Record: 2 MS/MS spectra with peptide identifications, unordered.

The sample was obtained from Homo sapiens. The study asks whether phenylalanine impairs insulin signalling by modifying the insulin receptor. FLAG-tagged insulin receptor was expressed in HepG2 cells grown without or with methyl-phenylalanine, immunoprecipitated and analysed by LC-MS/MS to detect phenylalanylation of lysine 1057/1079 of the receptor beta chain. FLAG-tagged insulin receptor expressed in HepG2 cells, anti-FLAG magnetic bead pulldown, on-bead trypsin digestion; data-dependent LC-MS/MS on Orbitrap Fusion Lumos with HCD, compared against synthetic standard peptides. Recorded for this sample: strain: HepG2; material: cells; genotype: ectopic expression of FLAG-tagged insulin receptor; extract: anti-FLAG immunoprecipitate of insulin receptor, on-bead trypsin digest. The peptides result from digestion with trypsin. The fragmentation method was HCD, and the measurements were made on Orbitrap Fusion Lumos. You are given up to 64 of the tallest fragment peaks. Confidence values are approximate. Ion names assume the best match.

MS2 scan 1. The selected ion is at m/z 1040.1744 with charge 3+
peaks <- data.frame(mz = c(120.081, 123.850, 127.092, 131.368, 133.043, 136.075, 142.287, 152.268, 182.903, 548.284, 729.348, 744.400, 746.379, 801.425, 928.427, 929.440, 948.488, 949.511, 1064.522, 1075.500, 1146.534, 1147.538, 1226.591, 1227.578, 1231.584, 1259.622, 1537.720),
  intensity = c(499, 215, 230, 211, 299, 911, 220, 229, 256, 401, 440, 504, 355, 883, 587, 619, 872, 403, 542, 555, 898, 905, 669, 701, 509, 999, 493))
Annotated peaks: 548.284 -> y_5 | 744.400 -> y_7 +PV | 801.425 -> y_8 +G | 948.488 -> y_9 +F | 1226.591 -> y_11 +YD | 729.348 -> b_5 | 928.427 -> b_7 +QA | 1075.500 -> b_8 +F | 1146.534 -> b_9 +A | 1259.622 -> b_10 +I | 1227.578 -> b_22-H2O++ | 120.081 -> immonium F | 133.043 -> immonium C(cam) | 136.075 -> immonium Y | 1147.538 -> b_9 isotope
Top hit: RFFYDQAFAIYGGVSGLYDFGPVGC(cam)ALK (confidence 90%)

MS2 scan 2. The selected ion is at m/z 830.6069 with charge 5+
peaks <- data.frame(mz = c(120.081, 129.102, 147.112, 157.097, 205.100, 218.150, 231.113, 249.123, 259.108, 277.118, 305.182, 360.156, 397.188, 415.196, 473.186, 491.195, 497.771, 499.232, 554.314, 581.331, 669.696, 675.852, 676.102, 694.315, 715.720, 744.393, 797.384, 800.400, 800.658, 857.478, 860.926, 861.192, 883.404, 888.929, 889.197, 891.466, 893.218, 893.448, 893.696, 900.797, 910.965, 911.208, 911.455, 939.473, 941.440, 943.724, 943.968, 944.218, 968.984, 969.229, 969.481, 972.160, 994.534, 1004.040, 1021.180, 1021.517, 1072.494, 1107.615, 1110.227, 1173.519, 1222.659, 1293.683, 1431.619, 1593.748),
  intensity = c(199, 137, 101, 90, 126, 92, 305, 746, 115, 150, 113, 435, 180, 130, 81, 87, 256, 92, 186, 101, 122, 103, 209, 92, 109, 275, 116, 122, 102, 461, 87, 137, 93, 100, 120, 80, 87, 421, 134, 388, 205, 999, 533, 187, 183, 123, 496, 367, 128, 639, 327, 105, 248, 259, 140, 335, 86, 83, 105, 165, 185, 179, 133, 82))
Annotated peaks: 147.112 -> y_1 +K | 218.150 -> y_2 +A | 305.182 -> y_3 +S | 581.331 -> y_5 +LY | 744.393 -> y_6 +Y | 857.478 -> y_7 +L | 994.534 -> y_8 +H | 497.771 -> y_8++ | 1107.615 -> y_9 +L | 554.314 -> y_9++ | 1222.659 -> y_10 +D | 1293.683 -> y_11 +A | 891.466 -> y_15++ | 1004.040 -> y_17++ +PK | 669.696 -> y_17+++ | 900.797 -> y_23+++ | 972.160 -> y_25+++ +VD | 1021.180 -> y_26+++ +F | 277.118 -> b_2 +EF | 129.102 -> y_1-H2O | 259.108 -> b_2-H2O | 360.156 -> b_3-H2O | 491.195 -> b_4-H2O | 1431.619 -> b_12-H2O | 249.123 -> a_2 | 499.232 -> internal HFVD | 694.315 -> internal PSEKDH | 120.081 -> immonium F | 1021.517 -> y_26+++ isotope
Top hit: EFTMAEIEHFVDPSEKDHPKFQNVADLHLYLYSAK (confidence 90%)